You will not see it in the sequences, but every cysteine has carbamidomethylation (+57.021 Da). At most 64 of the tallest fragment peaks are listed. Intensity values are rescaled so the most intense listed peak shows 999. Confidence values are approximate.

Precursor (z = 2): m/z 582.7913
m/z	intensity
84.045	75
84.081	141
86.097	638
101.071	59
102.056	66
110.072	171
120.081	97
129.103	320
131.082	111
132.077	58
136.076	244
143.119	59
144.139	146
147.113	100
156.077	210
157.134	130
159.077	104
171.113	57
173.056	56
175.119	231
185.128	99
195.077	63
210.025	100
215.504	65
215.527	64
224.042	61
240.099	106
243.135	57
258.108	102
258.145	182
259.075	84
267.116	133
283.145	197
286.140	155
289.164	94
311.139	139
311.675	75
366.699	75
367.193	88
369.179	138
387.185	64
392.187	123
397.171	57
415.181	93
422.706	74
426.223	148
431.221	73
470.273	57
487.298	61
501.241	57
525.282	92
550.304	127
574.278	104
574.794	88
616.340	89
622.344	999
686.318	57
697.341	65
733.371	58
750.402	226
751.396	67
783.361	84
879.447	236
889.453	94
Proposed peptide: N[+0.9840]GIEQPVHNR
Confidence: 98%
Error: -0.2 ppm | Share of listed intensity explained: 52% | Bond coverage: 7 of 9 | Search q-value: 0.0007 | Neutral mass: 1163.568 Da | Residues whose order the peaks leave open: N1-G2, P6-V7
Assignments: y1 (175.119), y2 (289.164), y3 (426.223), y5 (622.344), y5^2 (311.675), y6 (750.402), y7 (879.447), b2 (173.056), b3 (286.140), b4 (415.181), y6-17 (733.371), y6-17^2 (367.193), y7-18^2 (431.221), b4-18 (397.171), a3 (258.145), a4 (387.185), precursor-17^2 (574.278), internal GI-28 (143.119), internal GI (171.113), internal EQ-18 (240.099), internal IE (243.135), internal EQ (258.108), imm. E-18 (84.045), imm. L/I (86.097), imm. Q (101.071), imm. E (102.056), imm. H (110.072)

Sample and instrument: Sample species: Ectocarpus siliculosus. Experimental condition: strain: Ec32; material: histones from isolated nuclei; extract: acid-extracted histones, SDS-PAGE gel band, protease digest. The enzyme used for digestion was trypsin. Fragmentation: HCD; instrument: Q Exactive HF-X.